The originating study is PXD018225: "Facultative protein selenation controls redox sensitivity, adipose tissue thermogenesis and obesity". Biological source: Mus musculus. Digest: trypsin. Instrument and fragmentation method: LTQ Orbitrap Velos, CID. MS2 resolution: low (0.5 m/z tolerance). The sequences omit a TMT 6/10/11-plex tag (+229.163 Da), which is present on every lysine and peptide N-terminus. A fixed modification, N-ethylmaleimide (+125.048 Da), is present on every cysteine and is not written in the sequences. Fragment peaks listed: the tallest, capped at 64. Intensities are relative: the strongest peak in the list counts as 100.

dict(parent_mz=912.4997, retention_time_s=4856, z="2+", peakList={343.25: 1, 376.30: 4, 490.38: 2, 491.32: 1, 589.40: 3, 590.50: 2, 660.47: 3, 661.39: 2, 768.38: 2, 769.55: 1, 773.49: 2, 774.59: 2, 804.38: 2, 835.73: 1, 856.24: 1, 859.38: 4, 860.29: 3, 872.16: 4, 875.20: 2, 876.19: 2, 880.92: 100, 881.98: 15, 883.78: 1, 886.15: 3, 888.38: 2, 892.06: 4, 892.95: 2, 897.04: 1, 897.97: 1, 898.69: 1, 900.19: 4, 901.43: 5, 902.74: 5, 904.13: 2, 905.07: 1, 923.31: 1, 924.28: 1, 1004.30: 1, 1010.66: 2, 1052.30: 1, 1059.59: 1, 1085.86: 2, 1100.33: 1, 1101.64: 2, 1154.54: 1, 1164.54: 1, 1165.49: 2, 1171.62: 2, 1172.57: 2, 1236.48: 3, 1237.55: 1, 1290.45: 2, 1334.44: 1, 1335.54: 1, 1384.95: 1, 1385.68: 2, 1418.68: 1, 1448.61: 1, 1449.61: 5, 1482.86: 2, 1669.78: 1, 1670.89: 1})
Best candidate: LFVALQGCM(+15.99)DK [0.90]
Modified residues: oxidation on M9
Share of listed intensity explained: 7%
Source protein: Very long-chain specific acyl-CoA dehydrogenase, mitochondrial (Acadvl, P50544)
Organism: Mus musculus
Measured neutral mass: 1822.985 Da
Order not shown by the fragments: L1-F2, Q6-D10
Annotated peaks:
376.30 y1+
490.38 b2+
589.40 b3+
660.47 b4+
661.39 b4+ iso1
773.49 b5+